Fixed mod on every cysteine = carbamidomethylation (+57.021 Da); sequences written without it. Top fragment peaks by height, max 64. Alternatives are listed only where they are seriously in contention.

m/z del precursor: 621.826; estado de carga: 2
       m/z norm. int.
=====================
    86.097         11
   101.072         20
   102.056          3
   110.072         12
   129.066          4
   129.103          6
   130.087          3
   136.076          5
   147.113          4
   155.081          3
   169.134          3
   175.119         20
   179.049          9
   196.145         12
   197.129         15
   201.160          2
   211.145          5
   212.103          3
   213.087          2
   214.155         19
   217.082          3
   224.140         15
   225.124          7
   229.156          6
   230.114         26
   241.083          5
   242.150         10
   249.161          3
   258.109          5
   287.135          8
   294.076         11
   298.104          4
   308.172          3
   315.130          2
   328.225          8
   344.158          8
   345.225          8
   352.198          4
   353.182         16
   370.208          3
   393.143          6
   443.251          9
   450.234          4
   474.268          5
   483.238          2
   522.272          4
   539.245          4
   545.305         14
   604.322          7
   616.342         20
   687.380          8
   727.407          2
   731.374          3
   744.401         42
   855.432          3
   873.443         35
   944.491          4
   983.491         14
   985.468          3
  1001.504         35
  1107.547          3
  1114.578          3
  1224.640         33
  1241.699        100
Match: QLQEGAAAEAVR
ID confidence: near certain, 99%
Elemental formula: C51H87N17O19
Theoretical neutral mass: 1241.6364 Da
Explained intensity: 52%
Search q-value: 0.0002
Protein match: ABC transporter-binding protein (SRIMR7_27695, A0ABY3Z724)
Position in protein: 361-372
Species: Streptomyces rimosus
Observed mass: 1241.637 Da
Fragment ions:
ion	m/z
y1	175.12
y3	345.23
y4	474.27
y5	545.31
y6	616.34
y7	687.38
y8	744.40
y9	873.44
y10	1001.50
y11	1114.58
b2	242.15
b3	370.21
y9-H2O	855.43
y10-H2O	983.49
b2-H2O	224.14
b2-NH3	225.12
b3-H2O	352.20
b3-NH3	353.18
b5-NH3	539.25
a1	101.07
a2	214.16
internal GA	129.07
internal QE-CO	230.11
internal QE	258.11
internal QEG	315.13
imm L/I	86.10
imm E	102.06

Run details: Sampled organism(s): Streptomyces rimosus subsp. rimosus. Experimental condition: material: cells. The digestion used trypsin. Acquisition instrument: Q Exactive HF. Fragment peaks have been charge-reduced to 1+ wherever their charge could be determined.